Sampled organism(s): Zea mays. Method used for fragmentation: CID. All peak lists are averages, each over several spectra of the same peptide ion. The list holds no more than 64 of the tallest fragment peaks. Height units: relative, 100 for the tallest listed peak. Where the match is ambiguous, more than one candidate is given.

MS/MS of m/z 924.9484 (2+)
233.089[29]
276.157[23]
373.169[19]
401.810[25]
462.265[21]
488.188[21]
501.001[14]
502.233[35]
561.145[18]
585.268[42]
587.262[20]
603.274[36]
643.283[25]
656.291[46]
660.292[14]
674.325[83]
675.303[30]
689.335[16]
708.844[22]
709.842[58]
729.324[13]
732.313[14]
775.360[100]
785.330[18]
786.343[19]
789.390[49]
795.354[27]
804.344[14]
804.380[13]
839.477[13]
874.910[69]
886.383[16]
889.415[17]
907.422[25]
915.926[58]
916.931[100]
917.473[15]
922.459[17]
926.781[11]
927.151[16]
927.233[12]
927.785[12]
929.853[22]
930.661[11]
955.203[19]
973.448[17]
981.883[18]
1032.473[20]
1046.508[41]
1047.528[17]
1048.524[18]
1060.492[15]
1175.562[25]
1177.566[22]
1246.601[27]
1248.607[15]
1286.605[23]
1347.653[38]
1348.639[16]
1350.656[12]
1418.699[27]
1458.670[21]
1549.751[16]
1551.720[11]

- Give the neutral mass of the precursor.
  Mass (neutral) 1847.882 Da, computed as (m/z − 1.00728) × 2.

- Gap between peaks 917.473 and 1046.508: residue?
  With a residue mass of 129.043, glutamate (E) matches the gap of 129.035.

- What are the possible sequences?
  EAVMATAEEKPESTVEK
Conf.: 98%

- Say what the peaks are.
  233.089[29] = unknown
276.157[23] = y2+
373.169[19] = internal-ATAE
401.810[25] = unknown
462.265[21] = unknown
488.188[21] = unknown
501.001[14] = unknown
502.233[35] = b5+
561.145[18] = unknown
585.268[42] = b6-H2O+
587.262[20] = unknown
603.274[36] = b6+
643.283[25] = internal-PESTVE
656.291[46] = b7-H2O+
660.292[14] = unknown
674.325[83] = b7+
675.303[30] = y6-NH3+
689.335[16] = unknown
708.844[22] = unknown
709.842[58] = y13++
729.324[13] = b14-NH3++
732.313[14] = unknown
775.360[100] = y14++
785.330[18] = b8-H2O+
786.343[19] = unknown
789.390[49] = y7+
795.354[27] = unknown
804.344[14] = unknown
804.380[13] = unknown
839.477[13] = unknown
874.910[69] = unknown
886.383[16] = unknown
889.415[17] = unknown
907.422[25] = unknown
915.926[58] = prec-H2O++
916.931[100] = unknown
917.473[15] = y8+
922.459[17] = unknown
926.781[11] = unknown
927.151[16] = unknown
927.233[12] = unknown
927.785[12] = unknown
929.853[22] = unknown
930.661[11] = unknown
955.203[19] = unknown
973.448[17] = unknown
981.883[18] = unknown
1032.473[20] = unknown
1046.508[41] = y9+
1047.528[17] = y9+ isotope
1048.524[18] = y9+ 2nd isotope
1060.492[15] = b10+
1175.562[25] = y10+
1177.566[22] = unknown
1246.601[27] = y11+
1248.607[15] = unknown
1286.605[23] = b12+
1347.653[38] = y12+
1348.639[16] = y12+ isotope
1350.656[12] = unknown
1418.699[27] = y13+
1458.670[21] = unknown
1549.751[16] = y14+
1551.720[11] = unknown

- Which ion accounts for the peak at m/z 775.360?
  The ion y14++ accounts for m/z 775.360: the last 14 residues (MATAEEKPESTVEK), charge 2+.

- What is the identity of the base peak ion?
  The ion y14++ gives the peak at m/z 775.360; it corresponds to the last 14 residues (MATAEEKPESTVEK), charge 2+.

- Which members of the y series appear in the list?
  y2, y7, y8, y9, y10, y11, y12, y13 and y14.

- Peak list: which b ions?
  b5, b6, b7, b10 and b12.